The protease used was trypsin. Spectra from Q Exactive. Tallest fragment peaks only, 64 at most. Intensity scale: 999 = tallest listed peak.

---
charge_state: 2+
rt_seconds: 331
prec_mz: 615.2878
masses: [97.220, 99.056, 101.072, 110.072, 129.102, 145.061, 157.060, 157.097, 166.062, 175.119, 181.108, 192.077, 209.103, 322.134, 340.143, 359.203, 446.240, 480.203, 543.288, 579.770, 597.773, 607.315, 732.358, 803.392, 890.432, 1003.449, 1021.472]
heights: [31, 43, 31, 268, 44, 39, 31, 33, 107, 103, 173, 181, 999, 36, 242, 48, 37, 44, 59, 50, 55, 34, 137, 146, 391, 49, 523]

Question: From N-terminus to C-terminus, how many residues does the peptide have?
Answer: The peptide is 13 residues long.

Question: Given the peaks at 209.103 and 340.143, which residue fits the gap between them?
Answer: The match is methionine (M): gap 131.040, residue mass 131.040.

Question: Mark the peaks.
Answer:
* 110.072 = immonium H
* 175.119 = y1
* 181.108 = a2
* 209.103 = b2
* 322.134 = b3-H2O
* 340.143 = b3
* 480.203 = b5-H2O
* 579.770 = y12^2
* 732.358 = y8
* 890.432 = y10
* 1021.472 = y11

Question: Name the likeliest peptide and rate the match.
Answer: AHMSAGASPSASR
Certainty: 99%
Runners-up: none found